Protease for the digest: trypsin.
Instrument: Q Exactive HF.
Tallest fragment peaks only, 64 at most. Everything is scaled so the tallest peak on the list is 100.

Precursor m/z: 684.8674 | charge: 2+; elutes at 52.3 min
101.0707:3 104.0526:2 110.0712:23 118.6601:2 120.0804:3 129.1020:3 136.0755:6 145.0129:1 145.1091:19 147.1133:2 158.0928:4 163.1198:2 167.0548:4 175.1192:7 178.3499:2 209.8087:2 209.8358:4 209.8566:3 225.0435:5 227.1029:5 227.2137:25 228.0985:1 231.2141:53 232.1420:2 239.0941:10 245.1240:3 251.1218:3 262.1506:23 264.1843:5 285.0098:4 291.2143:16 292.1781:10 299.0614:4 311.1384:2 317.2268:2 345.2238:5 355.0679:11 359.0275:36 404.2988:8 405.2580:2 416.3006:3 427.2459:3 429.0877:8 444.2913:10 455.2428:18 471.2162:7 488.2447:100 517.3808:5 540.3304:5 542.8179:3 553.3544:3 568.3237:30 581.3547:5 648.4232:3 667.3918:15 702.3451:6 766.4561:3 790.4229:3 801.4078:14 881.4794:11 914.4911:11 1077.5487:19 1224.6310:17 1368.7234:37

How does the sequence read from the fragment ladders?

The precursor has m/z 684.8674 and charge 2+, which gives a neutral mass of 1367.720 Da.

With water plus a proton (19.018) as the starting point, the y ladder from the C-terminus reads:
y1 175.1192: +156.1014 = R
y2 262.1506: +87.0314 = S
y4 488.2447: +226.0941 = a gap, perhaps E + P
y6 702.3451: +214.1004 = a gap, perhaps D + V
y7 801.4078: +99.0627 = V
y8 914.4911: +113.0833 = L/I
y9 1077.5487: +163.0576 = Y
MH+ minus the last y ion: 291.18 = F with the terminal +144.10

The b ladder begins at 1.007 (a proton) and is read from the N-terminus:
b1 292.1781: +291.1708 = F with the terminal +144.10
b2 455.2428: +163.0647 = Y
b3 568.3237: +113.0809 = L/I
b4 667.3918: +99.0681 = V
b5 766.4561: +99.0643 = V
b6 881.4794: +115.0233 = D

These singly charged ions give only part of the sequence: [iTRAQ4plex]-FYLVVD(226.0941 Da)SR. Read L as L or I.

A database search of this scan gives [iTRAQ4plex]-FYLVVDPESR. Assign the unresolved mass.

PE accounts for the 226.0941 gap (calc. 226.095).
The whole peptide comes to 1367.721 Da, against 1367.720 measured.

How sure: 0.99
Explained peaks: 120.0804 (immonium F), 136.0755 (immonium Y), 145.1091 (tag ion), 158.0928 (y1-17), 175.1192 (y1), 227.1029 (int(PE)), 245.1240 (y2-17), 262.1506 (y2), 264.1843 (a1), 292.1781 (b1), 427.2459 (a2), 455.2428 (b2), 471.2162 (y4-17), 488.2447 (y4), 540.3304 (a3), 568.3237 (b3), 667.3918 (b4), 702.3451 (y6), 766.4561 (b5), 801.4078 (y7), 881.4794 (b6), 914.4911 (y8), 1077.5487 (y9), 1368.7234 (p)